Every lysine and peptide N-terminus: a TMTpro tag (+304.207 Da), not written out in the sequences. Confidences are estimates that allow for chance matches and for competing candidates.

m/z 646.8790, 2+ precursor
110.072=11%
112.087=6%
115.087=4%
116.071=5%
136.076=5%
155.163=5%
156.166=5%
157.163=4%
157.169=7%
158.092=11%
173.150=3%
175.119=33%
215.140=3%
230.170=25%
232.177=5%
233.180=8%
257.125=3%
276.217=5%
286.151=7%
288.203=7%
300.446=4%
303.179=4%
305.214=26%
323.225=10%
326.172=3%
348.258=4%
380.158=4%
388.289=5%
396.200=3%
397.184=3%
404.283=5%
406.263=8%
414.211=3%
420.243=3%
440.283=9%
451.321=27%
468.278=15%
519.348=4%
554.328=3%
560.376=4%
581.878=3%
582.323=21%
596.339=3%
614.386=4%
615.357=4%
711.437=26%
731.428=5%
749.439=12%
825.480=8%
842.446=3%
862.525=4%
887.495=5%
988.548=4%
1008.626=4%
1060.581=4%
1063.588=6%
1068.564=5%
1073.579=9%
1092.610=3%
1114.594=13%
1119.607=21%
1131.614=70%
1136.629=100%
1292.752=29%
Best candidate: TLETLQQR
Posterior probability: 0.90
Next best: none found
Mods: only the fixed ones; Chemical formula: C49[13C]7H98N14[15N]2O18; Theoretical neutral mass: 1291.7421 Da; Precursor error: +1.1 ppm; Bonds covered: 6 of 7; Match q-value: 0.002; Protein match: Golgin subfamily A member 4 (GOLGA4, Q13439)
Fragment assignments:
immonium R-NH3	112.087
y1-NH3	158.092
y1	175.119
y2-NH3	286.151
y2	303.179
tag ion	305.214
b1	406.263
y3-NH3	414.211
b2	519.348
b4-H2O	731.428
b4	749.439
b5	862.525
y7	887.495
precursor	1292.752

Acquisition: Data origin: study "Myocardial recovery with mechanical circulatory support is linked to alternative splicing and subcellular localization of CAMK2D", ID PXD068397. Sample from Homo sapiens. For digestion, trypsin was used. Instrument | Q Exactive HF-X. Fragment peaks have been charge-reduced to 1+ wherever their charge could be determined.